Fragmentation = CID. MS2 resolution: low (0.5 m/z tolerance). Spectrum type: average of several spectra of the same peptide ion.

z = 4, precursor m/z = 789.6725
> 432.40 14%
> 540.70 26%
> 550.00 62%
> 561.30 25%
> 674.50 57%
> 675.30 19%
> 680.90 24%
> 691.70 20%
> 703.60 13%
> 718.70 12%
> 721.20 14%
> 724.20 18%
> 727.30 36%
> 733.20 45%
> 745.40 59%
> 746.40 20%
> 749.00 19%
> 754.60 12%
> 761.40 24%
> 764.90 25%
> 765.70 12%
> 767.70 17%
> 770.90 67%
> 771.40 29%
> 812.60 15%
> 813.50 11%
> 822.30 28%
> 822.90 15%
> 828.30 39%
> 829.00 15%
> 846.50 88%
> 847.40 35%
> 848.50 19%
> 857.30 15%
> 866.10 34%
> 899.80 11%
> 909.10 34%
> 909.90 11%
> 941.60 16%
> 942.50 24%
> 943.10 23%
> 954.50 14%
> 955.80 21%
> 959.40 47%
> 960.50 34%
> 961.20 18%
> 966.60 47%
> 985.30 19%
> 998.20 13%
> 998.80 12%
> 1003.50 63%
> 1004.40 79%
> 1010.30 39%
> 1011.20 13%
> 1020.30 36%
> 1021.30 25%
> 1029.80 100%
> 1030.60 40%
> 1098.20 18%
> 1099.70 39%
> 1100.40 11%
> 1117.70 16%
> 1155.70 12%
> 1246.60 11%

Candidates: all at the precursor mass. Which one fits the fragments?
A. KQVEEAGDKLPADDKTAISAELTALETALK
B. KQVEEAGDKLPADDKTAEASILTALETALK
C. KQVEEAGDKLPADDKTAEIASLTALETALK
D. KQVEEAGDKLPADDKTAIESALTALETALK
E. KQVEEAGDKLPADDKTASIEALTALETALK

D, namely KQVEEAGDKLPADDKTAIESALTALETALK. Matched b and y fragment ions: 29 for A, 27 for B, 29 for C, 31 for D and 28 for E.

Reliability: confident
Peak labels: 432.40 (y4); 550.00 (b10++); 561.30 (y5); 674.50 (y6); 733.20 (b21+++); 745.40 (y7); 746.40 (y7 M+1); 749.00 (b14++); 770.90 (b22+++); 828.30 (b24+++); 846.50 (y8); 847.40 (y8 M+1); 857.30 (b8); 866.10 (b25+++); 909.10 (b26+++); 941.60 (y9-H2O); 942.50 (y9-NH3 or b27+++); 955.80 (b18++); 1020.30 (b19++); 1029.80 (y20++); 1030.60 (y10); 1117.70 (y11); 1155.70 (b22++); 1246.60 (y12)